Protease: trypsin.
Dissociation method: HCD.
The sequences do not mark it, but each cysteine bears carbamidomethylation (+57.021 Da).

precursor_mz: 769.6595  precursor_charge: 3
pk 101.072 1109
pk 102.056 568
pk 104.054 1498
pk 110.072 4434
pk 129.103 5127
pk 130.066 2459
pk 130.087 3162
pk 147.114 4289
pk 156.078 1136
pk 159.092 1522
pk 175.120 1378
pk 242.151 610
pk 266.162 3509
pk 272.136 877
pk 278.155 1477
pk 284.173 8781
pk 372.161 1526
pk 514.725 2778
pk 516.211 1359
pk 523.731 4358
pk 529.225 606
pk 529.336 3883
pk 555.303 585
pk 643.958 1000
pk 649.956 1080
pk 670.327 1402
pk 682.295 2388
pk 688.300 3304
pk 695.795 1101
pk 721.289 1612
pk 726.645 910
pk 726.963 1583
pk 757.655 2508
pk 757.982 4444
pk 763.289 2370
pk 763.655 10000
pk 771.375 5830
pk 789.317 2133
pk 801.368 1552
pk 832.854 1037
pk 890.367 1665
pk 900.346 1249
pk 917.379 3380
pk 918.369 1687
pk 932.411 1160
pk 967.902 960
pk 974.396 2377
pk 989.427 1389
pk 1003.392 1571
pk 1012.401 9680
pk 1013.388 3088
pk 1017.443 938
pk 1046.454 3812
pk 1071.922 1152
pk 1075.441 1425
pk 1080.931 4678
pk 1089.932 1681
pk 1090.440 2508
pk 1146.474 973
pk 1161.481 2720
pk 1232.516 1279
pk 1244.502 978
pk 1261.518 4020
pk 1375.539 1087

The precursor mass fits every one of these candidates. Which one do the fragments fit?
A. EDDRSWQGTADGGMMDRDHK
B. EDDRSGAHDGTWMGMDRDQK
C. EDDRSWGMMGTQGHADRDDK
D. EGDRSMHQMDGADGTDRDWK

A: EDDRSWQGTADGGMMDRDHK. Looking at matched b and y ions, we get 23 for A, 3 for B, 4 for C and 3 for D.

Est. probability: 99%
Peak labels: imm. Q at 101.072, a1 at 102.056, imm. M at 104.054, imm. H at 110.072, y1-H2O at 129.103, y1-NH3 at 130.087, y1 at 147.114, imm. W at 159.092, y2-H2O at 266.162, int(DR) at 272.136, y4++ at 278.155, y2 at 284.173, y9-H2O++ at 514.725, b4 at 516.211, y9++ at 523.731, b9-H2O++ at 529.225, y4 at 555.303, y17+++ at 649.956, y5 at 670.327, y18+++ at 688.300, y13++ at 695.795, y19+++ at 726.645, p-H2O+++ at 763.655, b6 at 789.317, y6 at 801.368, b7-NH3 at 900.346, b7 at 917.379, y7 at 932.411, b8 at 974.396, y8 at 989.427, b18-H2O++ at 1003.392, b18++ at 1012.401, y9 at 1046.454, b19-H2O++ at 1071.922, b9 at 1075.441, b19++ at 1080.931, b10 at 1146.474, y10 at 1161.481, y11 at 1232.516, b11-NH3 at 1244.502, b11 at 1261.518, b13 at 1375.539